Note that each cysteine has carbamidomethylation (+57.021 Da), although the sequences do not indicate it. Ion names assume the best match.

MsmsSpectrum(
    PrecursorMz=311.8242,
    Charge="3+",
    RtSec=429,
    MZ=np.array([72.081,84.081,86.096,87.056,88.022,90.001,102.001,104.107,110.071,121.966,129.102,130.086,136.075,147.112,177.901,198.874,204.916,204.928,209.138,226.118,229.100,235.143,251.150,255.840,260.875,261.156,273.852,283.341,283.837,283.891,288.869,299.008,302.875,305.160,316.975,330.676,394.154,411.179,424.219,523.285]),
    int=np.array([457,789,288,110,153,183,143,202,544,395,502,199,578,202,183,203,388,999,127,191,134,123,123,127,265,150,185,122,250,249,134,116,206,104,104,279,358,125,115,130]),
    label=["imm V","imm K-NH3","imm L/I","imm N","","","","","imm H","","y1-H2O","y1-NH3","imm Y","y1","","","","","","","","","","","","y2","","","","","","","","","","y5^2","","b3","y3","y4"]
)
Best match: CIHVYNK
Probability: 99%
Close rivals: n/a
Formula: C41H64N12O11S
Theoretical neutral mass: 932.4538 Da
Matched intensity: 44%
Cleavages seen: 5 of 6
Species: Mus musculus
Residues the ladder does not order: C1-I2

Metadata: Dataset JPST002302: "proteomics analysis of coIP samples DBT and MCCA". Organism(s): Mus musculus. Experimental condition: genotype: wild type; treatment: anti-MCCA antibody pull-down. Digestion was done with trypsin. Mass spectrometer: Q Exactive. Fragmentation method: HCD.